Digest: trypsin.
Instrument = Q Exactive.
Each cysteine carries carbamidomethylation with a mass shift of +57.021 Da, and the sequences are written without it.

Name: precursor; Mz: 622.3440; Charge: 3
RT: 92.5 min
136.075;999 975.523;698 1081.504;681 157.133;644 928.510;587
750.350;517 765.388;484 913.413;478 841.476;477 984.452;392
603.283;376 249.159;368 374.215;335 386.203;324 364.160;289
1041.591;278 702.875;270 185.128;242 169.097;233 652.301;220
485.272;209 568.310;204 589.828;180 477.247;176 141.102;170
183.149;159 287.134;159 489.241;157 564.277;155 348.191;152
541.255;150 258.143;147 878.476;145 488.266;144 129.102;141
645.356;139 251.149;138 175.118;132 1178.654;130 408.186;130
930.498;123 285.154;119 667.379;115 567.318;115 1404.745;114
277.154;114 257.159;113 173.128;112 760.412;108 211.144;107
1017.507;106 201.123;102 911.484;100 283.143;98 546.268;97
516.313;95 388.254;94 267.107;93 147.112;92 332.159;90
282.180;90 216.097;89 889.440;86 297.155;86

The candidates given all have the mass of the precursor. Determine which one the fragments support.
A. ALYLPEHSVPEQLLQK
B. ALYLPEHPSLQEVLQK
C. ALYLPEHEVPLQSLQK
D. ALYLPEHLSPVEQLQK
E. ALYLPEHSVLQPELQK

The answer is ALYLPEHLSPVEQLQK, option D. Count of matched b and y ions: 9 for A, 9 for B, 10 for C, 13 for D and 9 for E.

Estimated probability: 99%
Fragment ions: y1-H2O (129.102); immonium Y (136.075); y1 (147.112); a2 (157.133); b2 (185.128); y2-H2O (257.159); y2-NH3 (258.143); b3 (348.191); internal PEH (364.160); y3 (388.254); internal LPEH (477.247); y4 (516.313); internal PEHLS (564.277); y10^2+ (589.828); y5 (645.356); y12^2+ (702.875); y7 (841.476); y8-NH3 (911.484); y8 (928.510); y9 (1041.591); y10 (1178.654); y12 (1404.745)
Likely also present: VTNAVVTVPAYFNDAQR/3 at m/z 622.32, with y1 (175.118); b2 (201.123); y3 (374.215); b4 (386.203); b5 (485.272); y4 (489.241); y5 (603.283); y6 (750.350); y7 (913.413); y8 (984.452); y9 (1081.504)